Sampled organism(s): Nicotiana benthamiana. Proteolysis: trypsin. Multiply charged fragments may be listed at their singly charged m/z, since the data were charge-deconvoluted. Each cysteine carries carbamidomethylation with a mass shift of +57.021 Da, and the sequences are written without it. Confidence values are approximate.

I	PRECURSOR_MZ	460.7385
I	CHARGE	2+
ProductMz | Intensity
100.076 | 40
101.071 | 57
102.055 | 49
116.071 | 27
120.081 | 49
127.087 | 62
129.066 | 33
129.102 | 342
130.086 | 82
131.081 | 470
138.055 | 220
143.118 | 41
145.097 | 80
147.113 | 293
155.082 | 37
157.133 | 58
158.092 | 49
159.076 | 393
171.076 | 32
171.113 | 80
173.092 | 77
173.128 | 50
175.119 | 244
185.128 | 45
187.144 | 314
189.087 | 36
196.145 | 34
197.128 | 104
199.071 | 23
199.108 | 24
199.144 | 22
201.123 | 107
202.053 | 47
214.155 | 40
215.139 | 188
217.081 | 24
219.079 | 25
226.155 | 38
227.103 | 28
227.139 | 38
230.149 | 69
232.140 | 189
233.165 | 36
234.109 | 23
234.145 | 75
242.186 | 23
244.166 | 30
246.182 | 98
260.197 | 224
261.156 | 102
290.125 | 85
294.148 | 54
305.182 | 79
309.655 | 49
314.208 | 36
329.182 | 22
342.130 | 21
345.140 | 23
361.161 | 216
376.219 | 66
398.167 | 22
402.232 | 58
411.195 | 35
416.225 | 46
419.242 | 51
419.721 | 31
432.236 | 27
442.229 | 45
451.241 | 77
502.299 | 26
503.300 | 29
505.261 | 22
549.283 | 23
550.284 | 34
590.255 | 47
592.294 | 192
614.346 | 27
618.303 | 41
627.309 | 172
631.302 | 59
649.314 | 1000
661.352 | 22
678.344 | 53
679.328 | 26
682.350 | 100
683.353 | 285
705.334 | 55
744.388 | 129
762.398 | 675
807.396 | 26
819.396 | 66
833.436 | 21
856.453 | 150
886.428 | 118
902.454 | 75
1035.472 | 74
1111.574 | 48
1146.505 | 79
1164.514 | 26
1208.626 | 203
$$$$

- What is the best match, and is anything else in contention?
  SALGSQ[Deamidated]AASK - almost certain, 99%

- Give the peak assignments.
  - y7, 649.314
- y8, 762.398
- a2, 131.081
- b2, 159.076
- y1-H2O, 129.102
- y1, 147.113
- y6, 592.294
- y8-H2O, 744.388
- y1-NH3, 130.086
- y3, 305.182
- y2, 234.145
- y4, 376.219
- y7-H2O, 631.302
- a3, 244.166
- internal GSQ[Deamidated]A, 345.140
- y5, 505.261
- b4, 329.182
- y9, 833.436

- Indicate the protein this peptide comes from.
  Uncharacterized protein LOC104234987 isoform X1 (LOC104234987, A0A1U7X4C5, Nicotiana sylvestris), residues 121 to 130 (other genes whose proteins hold it: 2).

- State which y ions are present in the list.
  y1, y2, y3, y4, y5, y6, y7, y8 and y9.

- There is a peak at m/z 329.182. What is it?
  The identity of the m/z 329.182 peak is b4: the first 4 residues (SALG), charge 1+.

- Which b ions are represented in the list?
  b2 and b4.